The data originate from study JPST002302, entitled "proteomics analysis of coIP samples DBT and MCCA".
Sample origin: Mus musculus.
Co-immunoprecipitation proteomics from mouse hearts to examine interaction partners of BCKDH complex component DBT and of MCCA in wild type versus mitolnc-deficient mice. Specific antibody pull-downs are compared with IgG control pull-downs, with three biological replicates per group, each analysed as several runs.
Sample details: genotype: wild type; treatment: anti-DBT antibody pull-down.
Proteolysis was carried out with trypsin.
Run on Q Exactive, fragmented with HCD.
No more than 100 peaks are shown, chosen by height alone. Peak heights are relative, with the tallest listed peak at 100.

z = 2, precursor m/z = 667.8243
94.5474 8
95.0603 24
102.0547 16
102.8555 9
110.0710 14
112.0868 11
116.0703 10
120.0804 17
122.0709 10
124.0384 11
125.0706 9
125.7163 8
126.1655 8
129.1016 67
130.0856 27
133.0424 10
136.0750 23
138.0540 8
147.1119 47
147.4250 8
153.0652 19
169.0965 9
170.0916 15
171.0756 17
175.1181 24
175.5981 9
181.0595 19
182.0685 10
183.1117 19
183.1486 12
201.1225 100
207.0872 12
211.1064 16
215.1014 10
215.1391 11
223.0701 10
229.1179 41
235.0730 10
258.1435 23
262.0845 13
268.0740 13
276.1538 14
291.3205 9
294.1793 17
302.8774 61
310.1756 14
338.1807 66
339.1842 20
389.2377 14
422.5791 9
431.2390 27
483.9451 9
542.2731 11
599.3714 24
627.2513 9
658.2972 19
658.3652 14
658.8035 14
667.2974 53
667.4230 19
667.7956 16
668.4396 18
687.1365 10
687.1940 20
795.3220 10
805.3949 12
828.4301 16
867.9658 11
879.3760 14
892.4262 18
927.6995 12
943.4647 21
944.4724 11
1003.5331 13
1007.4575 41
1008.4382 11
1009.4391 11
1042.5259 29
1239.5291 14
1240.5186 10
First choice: EVVDSM[+15.9949]VQHFK
Conf.: almost certain, 99%
PTMs: oxidation on M6; Molecular formula: C58H91N15O19S; Calculated monoisotopic mass: 1333.6336 Da; Protein match: Protein argonaute-3 (Ago3, Q8CJF9); Order taken from the database: E1-V2, V7-Q8
Peak annotations:
102.05 a1
110.07 imm H
120.08 imm F
129.10 y1-H2O
130.09 y1-NH3
147.11 y1
201.12 a2
211.11 b2-H2O
229.12 b2
294.18 y2
310.18 b3-H2O
431.24 y3
542.27 y4-NH3
658.37 y5
805.39 y6
828.43 y7-CH4SO
892.43 y7
943.46 y8-CH4SO
944.47 y8-CH4SO isotope
1007.46 y8
1042.53 y9-CH4SO